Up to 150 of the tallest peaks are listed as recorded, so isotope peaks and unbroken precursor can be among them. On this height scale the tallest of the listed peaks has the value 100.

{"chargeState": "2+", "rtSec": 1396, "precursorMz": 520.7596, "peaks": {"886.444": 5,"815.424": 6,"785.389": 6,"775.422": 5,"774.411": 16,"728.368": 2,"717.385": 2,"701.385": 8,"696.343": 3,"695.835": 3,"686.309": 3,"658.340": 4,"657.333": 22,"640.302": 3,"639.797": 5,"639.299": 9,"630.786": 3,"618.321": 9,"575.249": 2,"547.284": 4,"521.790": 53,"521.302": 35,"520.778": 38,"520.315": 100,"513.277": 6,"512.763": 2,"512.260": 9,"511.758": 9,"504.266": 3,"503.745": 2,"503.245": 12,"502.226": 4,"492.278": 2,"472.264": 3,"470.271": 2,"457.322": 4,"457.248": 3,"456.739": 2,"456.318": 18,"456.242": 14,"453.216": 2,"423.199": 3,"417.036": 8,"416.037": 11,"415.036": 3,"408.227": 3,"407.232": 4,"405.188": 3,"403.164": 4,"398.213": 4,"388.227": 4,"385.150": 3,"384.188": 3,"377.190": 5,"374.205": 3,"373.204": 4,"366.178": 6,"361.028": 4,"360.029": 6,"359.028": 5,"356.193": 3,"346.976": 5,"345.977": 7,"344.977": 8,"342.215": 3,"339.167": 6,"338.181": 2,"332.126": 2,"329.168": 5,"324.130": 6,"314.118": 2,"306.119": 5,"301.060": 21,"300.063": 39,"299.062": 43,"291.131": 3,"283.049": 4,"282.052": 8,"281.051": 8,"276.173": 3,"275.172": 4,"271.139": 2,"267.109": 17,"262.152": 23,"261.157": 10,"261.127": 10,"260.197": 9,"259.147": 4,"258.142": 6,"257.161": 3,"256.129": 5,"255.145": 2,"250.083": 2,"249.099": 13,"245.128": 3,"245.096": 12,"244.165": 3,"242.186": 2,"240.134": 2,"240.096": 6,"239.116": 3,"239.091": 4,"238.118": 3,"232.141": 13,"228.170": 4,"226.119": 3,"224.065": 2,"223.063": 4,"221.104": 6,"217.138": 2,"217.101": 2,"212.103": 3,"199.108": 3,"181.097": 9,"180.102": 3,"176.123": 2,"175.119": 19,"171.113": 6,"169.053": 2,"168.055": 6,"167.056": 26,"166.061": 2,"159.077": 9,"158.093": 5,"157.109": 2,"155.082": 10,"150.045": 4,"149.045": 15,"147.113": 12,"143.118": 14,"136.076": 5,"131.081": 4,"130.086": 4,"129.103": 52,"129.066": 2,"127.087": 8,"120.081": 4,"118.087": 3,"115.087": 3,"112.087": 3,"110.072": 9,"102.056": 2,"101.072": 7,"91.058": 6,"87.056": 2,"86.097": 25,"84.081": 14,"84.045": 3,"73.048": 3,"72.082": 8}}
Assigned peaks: 175.119 -> y1, 262.152 -> y2, 547.284 -> y5, 618.321 -> y6, 717.385 -> y7, 774.411 -> y8, 456.242 -> y9^2, 267.109 -> b2, 324.130 -> b3, 423.199 -> b4, 157.109 -> y1-H2O, 158.093 -> y1-NH3, 245.128 -> y2-NH3, 249.099 -> b2-H2O, 306.119 -> b3-H2O, 405.188 -> b4-H2O, 102.056 -> a1, 239.116 -> a2, 511.758 -> precursor-H2O^2, 72.082 -> immonium V, 84.045 -> immonium E-H2O, 86.097 -> immonium L/I, 110.072 -> immonium H, 112.087 -> immonium R-NH3, 176.123 -> y1 iso1, 456.739 -> y9^2 iso1, 512.260 -> precursor-H2O^2 iso1, 512.763 -> precursor-H2O^2 iso2
Best match: EHGVAGIDSR 99%
Modified residues: none
Chemical formula: C42H69N15O16
Theoretical neutral mass: 1039.5047 Da
Precursor error: -0.0 ppm
Matched intensity: 18%
Protein match: MYND-type domain-containing protein (Esi_0611_0005, D7G522)
Residues: 84-93

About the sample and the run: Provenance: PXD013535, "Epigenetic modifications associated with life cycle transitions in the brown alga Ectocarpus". The sample was taken from Ectocarpus siliculosus. Sample details: strain: Ec32; material: histones from isolated nuclei; extract: acid-extracted histones, SDS-PAGE gel band, protease digest. The protease used was trypsin. Tandem mass spectra were obtained on Q Exactive HF-X by means of HCD fragmentation.